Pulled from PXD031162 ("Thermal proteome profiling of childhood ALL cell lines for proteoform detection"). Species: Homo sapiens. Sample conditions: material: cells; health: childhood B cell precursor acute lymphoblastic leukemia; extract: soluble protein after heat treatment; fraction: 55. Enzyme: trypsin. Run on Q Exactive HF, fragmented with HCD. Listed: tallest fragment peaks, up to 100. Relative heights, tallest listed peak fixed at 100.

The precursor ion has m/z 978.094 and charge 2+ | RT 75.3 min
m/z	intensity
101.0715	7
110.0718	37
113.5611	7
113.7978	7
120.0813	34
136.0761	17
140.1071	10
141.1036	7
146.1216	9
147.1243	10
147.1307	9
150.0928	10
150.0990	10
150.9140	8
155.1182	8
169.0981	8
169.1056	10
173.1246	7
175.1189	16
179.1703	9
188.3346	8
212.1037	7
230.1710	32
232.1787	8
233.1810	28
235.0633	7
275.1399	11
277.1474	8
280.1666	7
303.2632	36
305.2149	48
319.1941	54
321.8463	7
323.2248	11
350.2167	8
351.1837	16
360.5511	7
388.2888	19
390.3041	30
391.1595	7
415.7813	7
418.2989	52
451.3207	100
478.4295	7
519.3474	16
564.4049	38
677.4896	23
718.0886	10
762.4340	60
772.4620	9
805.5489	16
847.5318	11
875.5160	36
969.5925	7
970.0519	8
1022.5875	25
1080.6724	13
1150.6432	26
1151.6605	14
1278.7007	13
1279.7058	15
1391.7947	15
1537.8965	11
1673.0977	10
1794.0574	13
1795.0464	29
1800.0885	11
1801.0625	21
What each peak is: 451.32 is y1 +K(tmtpro) | 564.40 is y2 +L | 677.49 is y3 +L | 805.55 is y4 +Q | 1080.67 is y6 +FQ | 1537.90 is y10 | 418.30 is b1 +(tmtpro)-I | 519.35 is b2 +T | 762.43 is b4 +QD | 875.52 is b5 +I | 1022.59 is b6 +F | 1150.64 is b7 +Q | 1278.70 is b8 +Q | 1391.79 is b9 +L | 390.30 is a1 | 969.59 is p-17^2+ | 101.07 is imm. Q | 120.08 is imm. F | 305.21 is intact tag | 1279.71 is b8 isotope
Peptide: (tmtpro)-ITQDIFQQLLK(tmtpro)
Est. probability: 0.99
PTMs: a TMTpro tag on the N-terminus and a TMTpro tag on K11
Intensity explained: 48%
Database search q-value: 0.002
Protein: Methionine--tRNA ligase, cytoplasmic (MARS1, P56192)
Protein positions: 365-375
Species: Homo sapiens
Neutral mass: 1954.173 Da